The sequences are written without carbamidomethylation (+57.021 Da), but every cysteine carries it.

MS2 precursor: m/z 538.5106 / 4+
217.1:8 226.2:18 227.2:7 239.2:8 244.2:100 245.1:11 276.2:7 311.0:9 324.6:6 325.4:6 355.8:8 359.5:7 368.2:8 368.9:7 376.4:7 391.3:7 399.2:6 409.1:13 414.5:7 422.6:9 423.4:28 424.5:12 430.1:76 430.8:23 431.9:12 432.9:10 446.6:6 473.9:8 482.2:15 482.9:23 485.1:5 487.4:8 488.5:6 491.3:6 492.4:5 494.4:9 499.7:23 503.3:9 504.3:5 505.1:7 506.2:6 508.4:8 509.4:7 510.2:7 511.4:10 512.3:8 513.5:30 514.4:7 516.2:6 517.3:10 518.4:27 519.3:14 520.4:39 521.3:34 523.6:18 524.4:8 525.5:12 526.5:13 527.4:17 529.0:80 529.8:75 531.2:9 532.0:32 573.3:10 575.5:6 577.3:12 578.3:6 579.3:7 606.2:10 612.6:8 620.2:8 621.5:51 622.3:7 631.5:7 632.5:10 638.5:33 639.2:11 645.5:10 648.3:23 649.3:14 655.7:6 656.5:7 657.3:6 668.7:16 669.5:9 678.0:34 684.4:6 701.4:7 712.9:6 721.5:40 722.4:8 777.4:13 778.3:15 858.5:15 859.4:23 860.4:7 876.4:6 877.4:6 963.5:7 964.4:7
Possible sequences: {"THDKDLSLYSEQKDNTEK": "99%"}
Mods: none
Chemical formula: C90H143N25O36
Monoisotopic mass: 2150.0128 Da
Error: +0.2 ppm
Share of listed intensity explained: 16%
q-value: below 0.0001
Measured neutral mass: 2150.013 Da
Order taken from the database: T1-H2, D3-K4, Y9-E11, Q12-K13, N15-T16, E17-K18
Fragment assignments: b2 (239.2), y2 (276.2), b6^2 (355.8), b4 (482.2), y4 (491.3), y5 (606.2), y10^2 (621.5), y16^3 (638.5), b11^2 (645.5), y11^2 (678.0), y12^2 (721.5), y13^2 (778.3)

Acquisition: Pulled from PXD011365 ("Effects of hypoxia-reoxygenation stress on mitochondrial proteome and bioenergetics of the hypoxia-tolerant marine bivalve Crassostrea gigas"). Sample species: Magallana gigas. Experimental condition: material: gill mitochondria; extract: phosphoprotein-enriched mitochondrial proteins. Enzyme used for proteolysis: trypsin. MS2 resolution: low (0.5 m/z tolerance).